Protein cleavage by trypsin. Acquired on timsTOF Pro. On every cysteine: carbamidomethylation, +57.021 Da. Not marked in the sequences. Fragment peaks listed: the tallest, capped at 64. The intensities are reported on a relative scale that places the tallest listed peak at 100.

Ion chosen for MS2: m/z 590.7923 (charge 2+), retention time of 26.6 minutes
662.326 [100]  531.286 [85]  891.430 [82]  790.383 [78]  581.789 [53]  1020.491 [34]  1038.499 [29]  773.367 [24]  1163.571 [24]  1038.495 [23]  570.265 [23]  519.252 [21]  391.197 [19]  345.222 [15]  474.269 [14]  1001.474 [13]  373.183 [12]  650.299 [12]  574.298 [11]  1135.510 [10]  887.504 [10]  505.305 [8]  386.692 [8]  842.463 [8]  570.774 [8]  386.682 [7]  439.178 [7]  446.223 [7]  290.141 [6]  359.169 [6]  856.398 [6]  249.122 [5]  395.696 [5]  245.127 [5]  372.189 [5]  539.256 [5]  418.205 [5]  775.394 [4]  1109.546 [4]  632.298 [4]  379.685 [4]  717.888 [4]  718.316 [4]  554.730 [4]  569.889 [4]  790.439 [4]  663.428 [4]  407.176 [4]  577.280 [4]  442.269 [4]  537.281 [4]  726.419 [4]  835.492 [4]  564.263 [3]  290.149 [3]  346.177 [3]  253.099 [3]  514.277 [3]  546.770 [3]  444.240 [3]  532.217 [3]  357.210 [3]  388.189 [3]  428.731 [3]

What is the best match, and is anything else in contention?
AAFTQMGEAVR [0.99]

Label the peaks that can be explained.
345.222 [y3]; 474.269 [y4]; 531.286 [y5]; 662.326 [y6]; 790.383 [y7]; 395.696 [y7++]; 891.430 [y8]; 446.223 [y8++]; 1038.499 [y9]; 1109.546 [y10]; 290.149 [b3]; 391.197 [b4]; 519.252 [b5]; 650.299 [b6]; 773.367 [y7-NH3]; 386.692 [y7-H2O++]; 1020.491 [y9-H2O]; 373.183 [b4-H2O]; 581.789 [precursor-H2O++]; 249.122 [internal FT]

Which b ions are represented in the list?
b3, b4, b5 and b6.

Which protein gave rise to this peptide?
Polyketide cyclase-dehydrase/lipid transport protein (CCNA_00493, A0A0H3C5J0), residues 128 to 138.

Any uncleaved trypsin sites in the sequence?
None were missed.

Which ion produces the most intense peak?
m/z 662.326 = y6; the last 6 residues (MGEAVR), charge 1+.